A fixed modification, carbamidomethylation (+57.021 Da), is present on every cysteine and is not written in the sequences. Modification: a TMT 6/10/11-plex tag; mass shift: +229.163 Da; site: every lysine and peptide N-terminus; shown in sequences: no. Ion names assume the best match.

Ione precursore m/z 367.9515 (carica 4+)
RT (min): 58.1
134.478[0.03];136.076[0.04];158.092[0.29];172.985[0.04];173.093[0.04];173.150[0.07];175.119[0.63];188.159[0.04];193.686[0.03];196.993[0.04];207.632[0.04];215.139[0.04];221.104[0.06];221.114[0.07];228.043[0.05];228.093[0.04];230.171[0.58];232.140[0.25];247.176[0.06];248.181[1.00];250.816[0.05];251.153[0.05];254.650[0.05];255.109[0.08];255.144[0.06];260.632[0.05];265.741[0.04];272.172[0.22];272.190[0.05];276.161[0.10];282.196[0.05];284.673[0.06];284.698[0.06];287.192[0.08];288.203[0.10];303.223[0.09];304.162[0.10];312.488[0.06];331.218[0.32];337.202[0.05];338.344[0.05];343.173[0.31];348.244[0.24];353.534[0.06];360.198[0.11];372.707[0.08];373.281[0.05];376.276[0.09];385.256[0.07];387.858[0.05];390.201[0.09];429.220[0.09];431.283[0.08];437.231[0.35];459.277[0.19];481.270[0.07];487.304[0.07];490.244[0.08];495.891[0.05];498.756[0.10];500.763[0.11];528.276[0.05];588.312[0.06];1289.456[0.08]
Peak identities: 175.119 y1 +R | 232.140 y2 +G | 360.198 y3 +Q | 588.312 y5 +DL | 372.707 y6^2 +R | 437.231 y7^2 +E | 331.218 b1 +T | 459.277 b2 +Q | 498.756 b6^2 | 158.092 y1-17 | 343.173 y3-17 | 490.244 b6-17^2 | 303.223 a1 | 431.283 a2 | 230.171 intact tag
Assignment: TQHERDLQGR
Confidence: 99%
Precursor mass error: +1.6 ppm
Bonds covered: 9 of 9
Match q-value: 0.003
Organism: Homo sapiens

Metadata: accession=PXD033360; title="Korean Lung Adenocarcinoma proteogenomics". Organism: Homo sapiens. Proteolysis: trypsin. Measured on Q Exactive (HCD).